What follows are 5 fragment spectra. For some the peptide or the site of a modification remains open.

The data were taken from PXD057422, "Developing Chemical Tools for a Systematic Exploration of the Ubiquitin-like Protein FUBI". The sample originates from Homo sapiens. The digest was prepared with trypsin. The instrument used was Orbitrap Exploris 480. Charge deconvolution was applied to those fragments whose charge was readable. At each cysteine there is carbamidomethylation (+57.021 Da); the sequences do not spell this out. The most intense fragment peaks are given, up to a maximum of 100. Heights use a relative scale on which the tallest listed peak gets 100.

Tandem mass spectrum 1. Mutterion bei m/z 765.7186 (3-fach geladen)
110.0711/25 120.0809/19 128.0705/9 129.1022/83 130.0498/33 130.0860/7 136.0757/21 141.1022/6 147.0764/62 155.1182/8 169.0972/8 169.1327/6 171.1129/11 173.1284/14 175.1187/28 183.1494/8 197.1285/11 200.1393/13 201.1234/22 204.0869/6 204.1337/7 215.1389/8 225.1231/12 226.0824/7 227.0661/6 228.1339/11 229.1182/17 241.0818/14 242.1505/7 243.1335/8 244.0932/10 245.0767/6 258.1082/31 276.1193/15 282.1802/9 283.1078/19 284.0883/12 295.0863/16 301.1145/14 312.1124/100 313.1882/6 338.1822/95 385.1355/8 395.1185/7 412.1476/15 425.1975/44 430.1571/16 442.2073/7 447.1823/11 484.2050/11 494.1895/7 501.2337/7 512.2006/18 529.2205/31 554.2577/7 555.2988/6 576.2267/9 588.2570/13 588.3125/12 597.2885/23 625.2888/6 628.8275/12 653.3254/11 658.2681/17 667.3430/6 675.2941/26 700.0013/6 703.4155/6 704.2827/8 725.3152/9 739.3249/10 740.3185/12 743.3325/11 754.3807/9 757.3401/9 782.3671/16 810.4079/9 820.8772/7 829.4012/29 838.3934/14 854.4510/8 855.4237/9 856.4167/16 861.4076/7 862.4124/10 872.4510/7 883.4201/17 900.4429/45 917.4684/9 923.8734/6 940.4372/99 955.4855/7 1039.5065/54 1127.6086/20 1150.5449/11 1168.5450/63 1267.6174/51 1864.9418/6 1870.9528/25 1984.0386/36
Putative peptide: (carb)-MHLYLGAAKVEVGTEVTDYR
Confidence: 0.90
Precursor error: -1.1 ppm
Explained peaks: 110.0711 [imm(H)], 136.0757 [imm(Y)], 171.1129 [internal LG], 173.1284 [internal VT-CO], 175.1187 [y1], 200.1393 [internal AK], 201.1234 [internal VT], 229.1182 [internal VE], 242.1505 [internal LGA], 312.1124 [b2], 313.1882 [internal LGAA], 338.1822 [y2], 425.1975 [b3], 442.2073 [y7(2+)], 554.2577 [y4], 555.2988 [b10-H2O(2+)], 588.2570 [b4], 628.8275 [b11(2+)], 653.3254 [y5], 782.3671 [y6], 829.4012 [b7], 854.4510 [y16(2+)], 872.4510 [a8], 883.4201 [y7], 900.4429 [b8], 940.4372 [y8], 1039.5065 [y9], 1127.6086 [b10], 1150.5449 [y10-H2O], 1168.5450 [y10], 1267.6174 [y11], 1870.9528 [y17], 1984.0386 [y18]

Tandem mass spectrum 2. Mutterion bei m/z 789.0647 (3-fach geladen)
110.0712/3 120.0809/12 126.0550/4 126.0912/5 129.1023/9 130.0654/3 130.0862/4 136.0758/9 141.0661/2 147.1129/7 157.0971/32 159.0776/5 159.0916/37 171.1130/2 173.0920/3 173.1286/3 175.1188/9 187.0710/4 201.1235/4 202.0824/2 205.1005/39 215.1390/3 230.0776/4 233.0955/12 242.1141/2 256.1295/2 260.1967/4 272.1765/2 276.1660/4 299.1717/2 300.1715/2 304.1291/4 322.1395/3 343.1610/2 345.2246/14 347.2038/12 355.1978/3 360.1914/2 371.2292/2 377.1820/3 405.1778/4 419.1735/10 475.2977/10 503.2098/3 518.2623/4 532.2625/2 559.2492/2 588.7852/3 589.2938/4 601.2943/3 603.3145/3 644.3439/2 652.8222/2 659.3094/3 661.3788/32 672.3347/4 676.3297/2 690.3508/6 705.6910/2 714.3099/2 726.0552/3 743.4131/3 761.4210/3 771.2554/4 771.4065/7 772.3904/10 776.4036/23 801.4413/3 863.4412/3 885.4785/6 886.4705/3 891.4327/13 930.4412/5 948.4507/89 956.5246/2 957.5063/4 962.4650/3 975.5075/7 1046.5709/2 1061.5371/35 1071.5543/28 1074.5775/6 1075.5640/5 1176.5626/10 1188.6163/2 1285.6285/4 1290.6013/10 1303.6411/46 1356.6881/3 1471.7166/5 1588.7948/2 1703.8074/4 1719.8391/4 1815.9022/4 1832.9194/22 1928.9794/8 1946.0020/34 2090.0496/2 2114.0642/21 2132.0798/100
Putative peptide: TMWLLRSSVNDIGDDWKATR via the M+1 peak
Confidence: 0.99
Explained peaks: 159.0916 [imm(W)], 171.1130 [internal IG], 173.0920 [internal AT], 175.1188 [y1], 202.0824 [internal ND-CO], 205.1005 [a2], 230.0776 [internal ND], 233.0955 [b2], 272.1765 [internal WL-CO], 276.1660 [y2], 300.1715 [internal WL], 343.1610 [internal NDI], 347.2038 [y3], 419.1735 [b3], 475.2977 [y4], 532.2625 [b4], 588.7852 [y10(2+)], 644.3439 [y5-NH3], 661.3788 [y5], 776.4036 [y6], 801.4413 [b6], 891.4327 [y7], 930.4412 [y8-H2O], 948.4507 [y8], 957.5063 [b8-H2O], 975.5075 [b8], 1061.5371 [y9], 1074.5775 [b9], 1176.5626 [y10], 1188.6163 [b10], 1285.6285 [b11-H2O], 1290.6013 [y11], 1303.6411 [b11], 1703.8074 [b15], 1719.8391 [y15], 1815.9022 [y16-NH3], 1832.9194 [y16], 1928.9794 [y17-NH3], 1946.0020 [y17], 2114.0642 [y18-H2O], 2132.0798 [y18]

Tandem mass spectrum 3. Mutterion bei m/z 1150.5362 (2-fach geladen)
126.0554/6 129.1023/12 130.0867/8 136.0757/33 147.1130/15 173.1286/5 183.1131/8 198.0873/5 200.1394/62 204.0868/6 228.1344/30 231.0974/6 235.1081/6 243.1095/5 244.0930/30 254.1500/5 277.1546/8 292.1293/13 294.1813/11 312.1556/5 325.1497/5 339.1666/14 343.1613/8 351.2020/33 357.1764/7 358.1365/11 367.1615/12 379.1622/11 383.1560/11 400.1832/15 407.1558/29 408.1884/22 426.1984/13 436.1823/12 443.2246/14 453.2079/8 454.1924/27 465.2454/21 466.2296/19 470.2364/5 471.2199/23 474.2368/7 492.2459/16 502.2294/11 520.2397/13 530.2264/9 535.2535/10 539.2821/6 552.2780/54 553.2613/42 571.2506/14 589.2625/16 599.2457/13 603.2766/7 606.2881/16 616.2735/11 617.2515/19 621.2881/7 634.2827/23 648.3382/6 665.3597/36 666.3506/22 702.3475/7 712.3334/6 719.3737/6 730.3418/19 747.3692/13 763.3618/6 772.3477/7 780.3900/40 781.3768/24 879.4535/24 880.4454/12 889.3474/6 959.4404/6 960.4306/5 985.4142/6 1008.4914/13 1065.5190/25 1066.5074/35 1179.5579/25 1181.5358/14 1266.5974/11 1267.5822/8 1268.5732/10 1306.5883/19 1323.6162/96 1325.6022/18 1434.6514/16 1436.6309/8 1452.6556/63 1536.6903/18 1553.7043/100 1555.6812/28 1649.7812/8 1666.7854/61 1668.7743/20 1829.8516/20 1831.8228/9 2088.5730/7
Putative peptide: NLN(deam)GAYLTEGSNGEVDISNGFK
Confidence: 0.99
Precursor error: -1.1 ppm
Explained peaks: 129.1023 [y1-H2O], 130.0867 [y1-NH3], 136.0757 [imm(Y)], 147.1130 [y1], 200.1394 [a2], 228.1344 [b2], 231.0974 [internal TE], 235.1081 [internal AY], 244.0930 [internal N(deam)GA], 277.1546 [y2-NH3], 292.1293 [internal GAY], 294.1813 [y2], 325.1497 [b3-H2O], 343.1613 [b3], 351.2020 [y3], 357.1764 [internal LN(deam)GA], 383.1560 [b4-NH3], 400.1832 [b4], 407.1558 [internal N(deam)GAY], 443.2246 [a5], 453.2079 [b5-H2O], 454.1924 [b5-NH3], 465.2454 [y4], 471.2199 [b5], 535.2535 [y5-NH3], 552.2780 [y5], 606.2881 [a6], 616.2735 [b6-H2O], 617.2515 [b6-NH3], 634.2827 [b6], 648.3382 [y6-NH3], 665.3597 [y6], 719.3737 [a7], 730.3418 [b7-NH3], 747.3692 [b7], 763.3618 [y7-NH3], 780.3900 [y7], 879.4535 [y8], 959.4404 [b9-H2O], 960.4306 [b9-NH3], 1008.4914 [y9], 1065.5190 [y10], 1179.5579 [y11], 1266.5974 [y12], 1306.5883 [y13-NH3], 1323.6162 [y13], 1434.6514 [y14-H2O], 1452.6556 [y14], 1536.6903 [y15-NH3], 1553.7043 [y15], 1649.7812 [y16-NH3], 1666.7854 [y16], 1829.8516 [y17]

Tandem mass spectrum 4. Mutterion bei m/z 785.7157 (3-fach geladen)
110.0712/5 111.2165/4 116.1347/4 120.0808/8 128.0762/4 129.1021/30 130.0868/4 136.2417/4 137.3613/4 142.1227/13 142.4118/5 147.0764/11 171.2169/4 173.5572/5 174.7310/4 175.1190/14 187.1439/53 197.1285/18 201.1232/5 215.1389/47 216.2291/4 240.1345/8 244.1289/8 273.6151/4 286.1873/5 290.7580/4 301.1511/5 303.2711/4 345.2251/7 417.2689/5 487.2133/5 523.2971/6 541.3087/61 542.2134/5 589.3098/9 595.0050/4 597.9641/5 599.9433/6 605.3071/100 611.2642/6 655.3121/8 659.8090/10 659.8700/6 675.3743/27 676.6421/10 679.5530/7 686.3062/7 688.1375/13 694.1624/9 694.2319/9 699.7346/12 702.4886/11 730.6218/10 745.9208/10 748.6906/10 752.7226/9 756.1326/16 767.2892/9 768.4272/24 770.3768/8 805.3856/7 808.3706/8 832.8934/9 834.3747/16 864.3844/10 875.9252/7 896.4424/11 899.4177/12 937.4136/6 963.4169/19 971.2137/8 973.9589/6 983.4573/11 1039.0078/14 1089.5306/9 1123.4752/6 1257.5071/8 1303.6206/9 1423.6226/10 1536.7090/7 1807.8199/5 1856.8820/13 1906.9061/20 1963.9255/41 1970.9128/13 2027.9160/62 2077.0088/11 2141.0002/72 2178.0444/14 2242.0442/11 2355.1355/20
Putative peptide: ITIGN(deam)KTCVFEKENDPSVM(ox)R
Confidence: 0.80
Other candidates: ITIGN(deam)KTCVFEKENDP(ox)SVMR (0.05)
Same sequence; the site is what is uncertain.
Explained peaks for the leading candidate: 120.0808 [imm(F)], 175.1190 [y1], 187.1439 [a2], 197.1285 [b2-H2O], 215.1389 [b2], 301.1511 [internal GN(deam)K], 487.2133 [internal KEND], 541.3087 [y5-CH4SO], 605.3071 [y5], 676.6421 [y17(3+)], 770.3768 [y7-CH4SO], 834.3747 [y7], 864.3844 [y14(2+)], 875.9252 [b15(2+)], 899.4177 [y8-CH4SO], 963.4169 [y8], 1303.6206 [y11-CH4SO], 1906.9061 [y16-CH4SO], 1963.9255 [y17-CH4SO], 2027.9160 [y17], 2077.0088 [y18-CH4SO], 2141.0002 [y18], 2178.0444 [y19-CH4SO], 2242.0442 [y19], 2355.1355 [p]

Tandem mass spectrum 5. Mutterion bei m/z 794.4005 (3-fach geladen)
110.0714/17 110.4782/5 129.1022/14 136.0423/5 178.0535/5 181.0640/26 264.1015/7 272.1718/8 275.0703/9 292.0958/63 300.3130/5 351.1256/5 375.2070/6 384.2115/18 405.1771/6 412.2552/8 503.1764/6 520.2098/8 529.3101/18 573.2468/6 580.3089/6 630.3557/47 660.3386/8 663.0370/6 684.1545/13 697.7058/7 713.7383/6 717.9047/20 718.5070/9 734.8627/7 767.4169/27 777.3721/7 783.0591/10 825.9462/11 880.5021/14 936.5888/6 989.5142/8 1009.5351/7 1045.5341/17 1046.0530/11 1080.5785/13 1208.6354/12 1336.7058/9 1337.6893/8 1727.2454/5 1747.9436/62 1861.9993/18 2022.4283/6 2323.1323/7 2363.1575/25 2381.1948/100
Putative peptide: M(diox)QLDNPSKVQQAELHTGSLPR
Confidence: 0.85
Precursor error: -0.4 ppm
Explained peaks: 110.0714 [imm(H)], 136.0423 [a1], 264.1015 [a2], 272.1718 [y2], 275.0703 [b2-NH3], 292.0958 [b2], 375.2070 [y7-H2O(2+)], 384.2115 [y7(2+)], 405.1771 [b3], 412.2552 [internal PSKV], 503.1764 [b4-NH3], 520.2098 [b4], 529.3101 [y5], 630.3557 [y6], 660.3386 [y12-NH3(2+)], 767.4169 [y7], 825.9462 [y15(2+)], 880.5021 [y8], 1009.5351 [y9], 1080.5785 [y10], 1208.6354 [y11], 1336.7058 [y12], 1747.9436 [y16], 1861.9993 [y17], 2381.1948 [p]